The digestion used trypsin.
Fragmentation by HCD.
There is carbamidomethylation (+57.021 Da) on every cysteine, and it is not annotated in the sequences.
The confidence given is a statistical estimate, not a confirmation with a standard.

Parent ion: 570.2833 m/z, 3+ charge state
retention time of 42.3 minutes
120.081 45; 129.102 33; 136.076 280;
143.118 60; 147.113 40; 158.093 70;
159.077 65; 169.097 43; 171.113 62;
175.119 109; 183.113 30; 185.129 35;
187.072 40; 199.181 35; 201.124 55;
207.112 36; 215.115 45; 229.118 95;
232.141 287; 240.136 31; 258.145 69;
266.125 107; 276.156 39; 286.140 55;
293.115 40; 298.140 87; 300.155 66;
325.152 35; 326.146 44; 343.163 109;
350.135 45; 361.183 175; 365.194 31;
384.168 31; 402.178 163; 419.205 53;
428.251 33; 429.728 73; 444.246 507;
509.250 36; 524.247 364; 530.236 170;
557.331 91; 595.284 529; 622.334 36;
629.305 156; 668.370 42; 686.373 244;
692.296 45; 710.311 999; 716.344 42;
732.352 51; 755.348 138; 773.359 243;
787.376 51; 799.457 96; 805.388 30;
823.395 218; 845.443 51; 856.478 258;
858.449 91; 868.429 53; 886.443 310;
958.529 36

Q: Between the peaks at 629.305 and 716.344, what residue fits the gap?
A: The gap amounts to 87.039; the matching residue is serine (S) at residue mass 87.032.

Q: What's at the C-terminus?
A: Arginine, symbol R.

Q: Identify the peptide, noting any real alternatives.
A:
1) TYHQVSGLIDAYEGR (prob. 0.99)

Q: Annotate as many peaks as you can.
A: imm Y (136.076); int. GL-CO (143.118); y1-NH3 (158.093); int. DA-CO (159.077); int. GL (171.113); y1 (175.119); int. DA (187.072); int. ID-CO (201.124); y2-NH3 (215.115); int. ID (229.118); y2 (232.141); int. SGL-H2O (240.136); int. SGL (258.145); int. HQ (266.125); int. YE (293.115); int. IDA (300.155); int. DAY (350.135); y3 (361.183); int. HQV (365.194); b3-H2O (384.168); b3 (402.178); y4 (524.247); b4 (530.236); y5 (595.284); b5 (629.305); y6-H2O (692.296); y6 (710.311); b6 (716.344); b7-H2O (755.348); b7 (773.359); y7-H2O (805.388); y7 (823.395); a8 (858.449); b8-H2O (868.429); b8 (886.443)

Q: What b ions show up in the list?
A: b3, b4, b5, b6, b7 and b8.